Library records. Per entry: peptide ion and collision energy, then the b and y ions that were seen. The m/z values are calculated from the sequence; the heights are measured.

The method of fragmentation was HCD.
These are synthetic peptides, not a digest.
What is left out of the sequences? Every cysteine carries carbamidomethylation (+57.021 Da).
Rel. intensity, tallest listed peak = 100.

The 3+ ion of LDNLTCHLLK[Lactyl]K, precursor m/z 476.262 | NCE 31
147.113, 100 y1
229.118, 71 b2
343.161, 32 b3
347.229, 75 y2
355.732, 5 y5^2
427.695, 4 b7^2
435.747, 4 y6^2
456.245, 9 b4
460.313, 52 y3
540.779, 1 b9^2
542.813, 8 y8^2
557.293, 6 b5
573.397, 21 y4
599.834, 20 y9^2
640.837, 7 b10^2
710.456, 45 y5

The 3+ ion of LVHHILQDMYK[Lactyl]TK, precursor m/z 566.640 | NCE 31
147.113, 100 y1
213.160, 7 b2
248.160, 22 y2
300.684, 6 b5^2
350.219, 22 b3
429.207, 13 y6^2
448.277, 22 y3
478.769, 4 b8^2
487.278, 21 b4
493.237, 8 y7^2
544.289, 29 b9^2
549.779, 7 y8^2
600.362, 22 b5
606.321, 2 y9^2
611.340, 23 y4
674.850, 16 y10^2
713.446, 12 b6
742.380, 17 y5
743.380, 21 y11^2
776.403, 32 b12^2
857.407, 32 y6
985.466, 16 y7
1087.572, 9 b9
1098.550, 5 y8
1348.693, 4 y10

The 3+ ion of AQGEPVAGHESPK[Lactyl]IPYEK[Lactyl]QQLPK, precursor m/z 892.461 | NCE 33
147.113, 10 y1
200.103, 39 b2
244.166, 34 y2
257.124, 24 b3
357.250, 4 y3
386.167, 11 b4
485.308, 4 y4
601.824, 34 y9^2
613.367, 8 y5
813.483, 11 y6
847.406, 11 b9
942.525, 13 y7
983.518, 5 y15^2
1063.480, 10 b11
1105.589, 13 y8
1145.608, 39 y19^2
1202.642, 100 y9
1238.640, 7 y21^2
1315.726, 10 y10
1360.649, 12 b13
1473.733, 16 b14
1612.895, 8 y12

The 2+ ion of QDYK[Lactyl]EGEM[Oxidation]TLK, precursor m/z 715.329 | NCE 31
147.113, 53 y1
244.093, 52 b2
260.197, 24 y2
361.245, 20 y3
397.172, 1 b6^2
407.156, 42 b3
508.280, 17 y4
512.255, 25 y8^2
535.211, 4 b8^2
585.735, 1 b9^2
593.787, 9 y9^2
607.272, 16 b4
637.323, 9 y5
694.344, 91 y6
736.315, 3 b5
823.387, 100 y7
1023.503, 39 y8
1069.414, 1 b8
1186.566, 18 y9
1283.546, 2 b10
1301.593, 7 y10